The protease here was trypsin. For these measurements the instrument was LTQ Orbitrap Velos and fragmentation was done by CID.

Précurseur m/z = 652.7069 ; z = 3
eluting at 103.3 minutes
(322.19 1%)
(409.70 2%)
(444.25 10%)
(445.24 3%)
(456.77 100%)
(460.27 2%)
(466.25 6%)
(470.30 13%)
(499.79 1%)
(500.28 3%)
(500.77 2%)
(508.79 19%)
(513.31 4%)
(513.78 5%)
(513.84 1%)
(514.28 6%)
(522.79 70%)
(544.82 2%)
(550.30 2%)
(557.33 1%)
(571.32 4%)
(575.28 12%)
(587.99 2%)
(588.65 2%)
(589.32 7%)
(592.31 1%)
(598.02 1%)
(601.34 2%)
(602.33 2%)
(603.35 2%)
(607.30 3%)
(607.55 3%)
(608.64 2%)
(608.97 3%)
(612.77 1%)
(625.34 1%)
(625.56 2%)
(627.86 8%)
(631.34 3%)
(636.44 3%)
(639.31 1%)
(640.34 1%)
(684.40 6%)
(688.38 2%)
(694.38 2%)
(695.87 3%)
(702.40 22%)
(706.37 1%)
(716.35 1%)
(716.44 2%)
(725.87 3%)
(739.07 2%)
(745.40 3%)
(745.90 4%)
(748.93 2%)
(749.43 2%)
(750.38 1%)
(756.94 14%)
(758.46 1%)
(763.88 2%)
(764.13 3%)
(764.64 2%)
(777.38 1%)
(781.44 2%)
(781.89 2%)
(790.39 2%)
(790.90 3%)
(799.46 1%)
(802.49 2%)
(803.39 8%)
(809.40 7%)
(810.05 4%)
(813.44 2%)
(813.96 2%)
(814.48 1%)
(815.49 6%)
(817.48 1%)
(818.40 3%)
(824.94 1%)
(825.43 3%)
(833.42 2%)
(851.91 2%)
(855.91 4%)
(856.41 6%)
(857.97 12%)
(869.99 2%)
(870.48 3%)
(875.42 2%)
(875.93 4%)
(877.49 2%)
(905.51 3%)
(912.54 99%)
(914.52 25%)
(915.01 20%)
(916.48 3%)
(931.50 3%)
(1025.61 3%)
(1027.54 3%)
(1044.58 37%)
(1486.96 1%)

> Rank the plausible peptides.
KISN(deam)MKDLLPILEQ(deam)IAK
ID confidence: good

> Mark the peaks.
409.70 (b7++) | 444.25 (b4) | 456.77 (y8++) | 460.27 (y4) | 466.25 (b8++) | 470.30 (int KDLL) | 513.31 (y9++) | 514.28 (b9-NH3++) | 522.79 (b9++) | 571.32 (b10++) | 575.28 (b5) | 589.32 (y5) | 627.86 (b11++) | 684.40 (b12++) | 702.40 (y6) | 748.93 (b13++) | 749.43 (b13++ M+1) | 756.94 (y13++) | 813.44 (b14++) | 815.49 (y7) | 818.40 (b7) | 857.97 (y15++) | 869.99 (b15++) | 905.51 (b16++) | 912.54 (y8) | 914.52 (y16++) | 931.50 (b8) | 1025.61 (y9) | 1027.54 (b9-NH3) | 1044.58 (b9)

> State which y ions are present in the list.
y4, y5, y6, y7, y8, y9, y13, y15 and y16.

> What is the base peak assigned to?
The peak at m/z 456.77 is assigned to y8++, which represents the last 8 residues (PILEQIAK), charge 2+.